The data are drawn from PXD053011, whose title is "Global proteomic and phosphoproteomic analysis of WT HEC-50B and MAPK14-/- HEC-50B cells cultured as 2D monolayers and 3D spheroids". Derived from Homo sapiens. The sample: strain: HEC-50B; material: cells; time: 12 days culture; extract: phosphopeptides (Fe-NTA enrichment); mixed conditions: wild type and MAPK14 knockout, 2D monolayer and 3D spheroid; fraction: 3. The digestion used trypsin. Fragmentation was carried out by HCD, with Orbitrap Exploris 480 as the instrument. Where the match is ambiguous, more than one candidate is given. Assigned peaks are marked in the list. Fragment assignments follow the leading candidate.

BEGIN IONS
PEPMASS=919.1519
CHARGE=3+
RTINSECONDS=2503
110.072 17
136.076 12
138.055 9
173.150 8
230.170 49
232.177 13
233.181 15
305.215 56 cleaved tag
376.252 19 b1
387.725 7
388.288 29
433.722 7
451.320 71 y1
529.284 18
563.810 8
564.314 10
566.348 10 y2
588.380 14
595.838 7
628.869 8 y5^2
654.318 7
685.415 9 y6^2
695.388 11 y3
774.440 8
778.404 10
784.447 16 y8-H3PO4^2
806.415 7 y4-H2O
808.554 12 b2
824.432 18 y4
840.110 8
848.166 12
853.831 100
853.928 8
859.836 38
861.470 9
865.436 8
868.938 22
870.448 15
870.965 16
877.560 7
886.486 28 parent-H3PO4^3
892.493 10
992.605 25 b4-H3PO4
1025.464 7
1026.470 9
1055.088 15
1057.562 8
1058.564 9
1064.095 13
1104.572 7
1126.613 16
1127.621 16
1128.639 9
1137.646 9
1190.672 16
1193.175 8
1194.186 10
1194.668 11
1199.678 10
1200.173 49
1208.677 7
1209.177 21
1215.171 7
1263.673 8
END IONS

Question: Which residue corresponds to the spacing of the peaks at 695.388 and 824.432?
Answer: The match is glutamate (E): gap 129.044, residue mass 129.043.

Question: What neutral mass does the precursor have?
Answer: A neutral mass of 2754.434 Da follows from (m/z − 1.00728) × 3.

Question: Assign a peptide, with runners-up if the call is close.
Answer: (+304.21)-AK(+304.21)S(+79.97)DES(+79.97)IK(+304.21)EEDK(+304.21)
Chance of being right: 0.99

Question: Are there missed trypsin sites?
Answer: Missed after K2 and K8; count 2.

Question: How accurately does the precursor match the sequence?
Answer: The deviation from the calculated m/z of 919.1485 is +3.7 ppm.

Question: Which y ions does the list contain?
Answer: y1, y2, y3, y4, y5 and y6.